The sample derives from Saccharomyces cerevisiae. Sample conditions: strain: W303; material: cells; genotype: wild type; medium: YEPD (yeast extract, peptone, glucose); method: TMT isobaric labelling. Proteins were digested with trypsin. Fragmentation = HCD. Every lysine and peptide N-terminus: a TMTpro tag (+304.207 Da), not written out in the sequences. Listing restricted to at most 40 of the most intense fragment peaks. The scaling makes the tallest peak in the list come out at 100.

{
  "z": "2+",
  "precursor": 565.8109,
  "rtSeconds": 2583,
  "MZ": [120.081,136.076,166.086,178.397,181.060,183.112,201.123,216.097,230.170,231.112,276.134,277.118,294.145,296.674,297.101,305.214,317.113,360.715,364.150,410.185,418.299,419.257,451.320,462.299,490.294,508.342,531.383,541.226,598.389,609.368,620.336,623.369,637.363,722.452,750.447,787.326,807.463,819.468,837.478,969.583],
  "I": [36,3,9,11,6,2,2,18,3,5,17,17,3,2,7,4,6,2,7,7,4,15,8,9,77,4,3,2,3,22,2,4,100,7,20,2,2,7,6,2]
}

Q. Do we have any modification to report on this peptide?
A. Nope.

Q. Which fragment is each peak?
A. 166.086 (y1); 294.145 (y2); 419.257 (b1); 490.294 (b2); 637.363 (b3); 750.447 (b4); 837.478 (b5); 276.134 (y2-H2O); 277.118 (y2-NH3); 364.150 (y3-NH3); 620.336 (b3-NH3); 819.468 (b5-H2O); 462.299 (a2); 609.368 (a3); 722.452 (a4); 183.112 (int(IS-H2O)); 201.123 (int(IS)); 216.097 (int(SQ)); 120.081 (immonium F); 305.214 (intact tag)

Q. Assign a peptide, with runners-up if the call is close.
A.
1. NAFISQF, 99%

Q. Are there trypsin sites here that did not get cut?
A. There are none.

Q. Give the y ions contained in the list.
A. y1 and y2.

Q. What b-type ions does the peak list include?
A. b1, b2, b3, b4 and b5.